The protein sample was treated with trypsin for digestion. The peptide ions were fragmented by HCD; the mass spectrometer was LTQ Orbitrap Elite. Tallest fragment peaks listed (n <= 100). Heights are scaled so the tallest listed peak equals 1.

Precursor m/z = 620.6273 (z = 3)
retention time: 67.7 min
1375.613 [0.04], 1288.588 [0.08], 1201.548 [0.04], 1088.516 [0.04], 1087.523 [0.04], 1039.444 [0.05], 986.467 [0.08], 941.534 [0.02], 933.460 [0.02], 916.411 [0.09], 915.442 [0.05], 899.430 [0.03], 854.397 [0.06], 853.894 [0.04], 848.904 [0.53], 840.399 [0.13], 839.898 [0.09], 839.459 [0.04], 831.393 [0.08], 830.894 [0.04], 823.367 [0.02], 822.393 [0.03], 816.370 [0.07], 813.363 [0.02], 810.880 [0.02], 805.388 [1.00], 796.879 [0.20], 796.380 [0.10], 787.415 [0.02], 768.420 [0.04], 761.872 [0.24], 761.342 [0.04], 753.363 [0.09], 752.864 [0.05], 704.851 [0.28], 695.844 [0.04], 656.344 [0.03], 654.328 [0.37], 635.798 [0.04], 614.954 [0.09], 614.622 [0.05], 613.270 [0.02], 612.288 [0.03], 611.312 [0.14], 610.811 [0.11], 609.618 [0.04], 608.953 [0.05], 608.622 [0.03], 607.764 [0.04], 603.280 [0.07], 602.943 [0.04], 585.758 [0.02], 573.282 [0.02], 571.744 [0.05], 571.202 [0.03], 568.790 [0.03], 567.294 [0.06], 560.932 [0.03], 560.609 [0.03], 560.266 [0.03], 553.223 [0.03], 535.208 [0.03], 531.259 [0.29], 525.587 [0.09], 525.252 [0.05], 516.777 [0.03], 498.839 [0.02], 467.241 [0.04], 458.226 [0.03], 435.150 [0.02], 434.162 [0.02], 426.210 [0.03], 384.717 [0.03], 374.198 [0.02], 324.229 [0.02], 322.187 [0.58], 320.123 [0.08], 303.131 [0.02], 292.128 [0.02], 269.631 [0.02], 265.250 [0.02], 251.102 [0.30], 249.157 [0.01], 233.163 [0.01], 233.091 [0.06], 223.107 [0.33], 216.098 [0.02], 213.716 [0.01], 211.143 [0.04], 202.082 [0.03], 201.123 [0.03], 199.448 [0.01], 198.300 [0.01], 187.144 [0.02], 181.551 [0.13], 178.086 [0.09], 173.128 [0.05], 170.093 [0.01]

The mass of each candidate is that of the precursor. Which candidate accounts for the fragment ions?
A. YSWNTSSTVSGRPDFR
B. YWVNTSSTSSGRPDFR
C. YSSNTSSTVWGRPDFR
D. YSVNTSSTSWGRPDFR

YSSNTSSTVWGRPDFR, choice C.

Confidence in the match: 99%
Marked peaks:
internal TV-CO	173.128
internal TV	201.123
internal SN	202.082
internal NT	216.098
a2	223.107
b2-H2O	233.091
b2	251.102
internal SNT	303.131
b3-H2O	320.123
y2	322.187
y6 2+	374.198
internal GRPD	426.210
b4-H2O	434.162
b4-NH3	435.150
y7 2+	467.241
y8 2+	516.777
b5-H2O	535.208
b5	553.223
y9 2+	567.294
y10 2+	610.811
y10 2+ iso1	611.312
prec-H2O 3+	614.622
prec-NH3 3+	614.954
y11 2+	654.328
y12-H2O 2+	695.844
y12 2+	704.851
y13-H2O 2+	752.864
y13-NH3 2+	753.363
y13 2+	761.872
y14-H2O 2+	796.380
y14-NH3 2+	796.879
y14 2+	805.388
y15-H2O 2+	839.898
y15-NH3 2+	840.399
y15 2+	848.904
y7	933.460